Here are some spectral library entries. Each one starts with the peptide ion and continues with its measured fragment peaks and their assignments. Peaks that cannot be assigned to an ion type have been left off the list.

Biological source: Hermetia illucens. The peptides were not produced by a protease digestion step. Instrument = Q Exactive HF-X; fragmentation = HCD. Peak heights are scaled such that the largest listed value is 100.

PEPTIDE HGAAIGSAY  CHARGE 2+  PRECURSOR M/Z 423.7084
60.045 11 imm(S)
86.097 100 imm(L/I)
101.071 14 GA-CO internal
110.072 46 imm(H)
129.066 9 GA internal
136.076 84 imm(Y)
171.113 9 IG internal
182.081 89 y1
195.087 11 b2
253.119 14 y2
266.123 10 b3
337.162 31 b4
450.245 16 b5
507.268 8 b6
576.288 16 b7-H2O
Chance of being right: 99%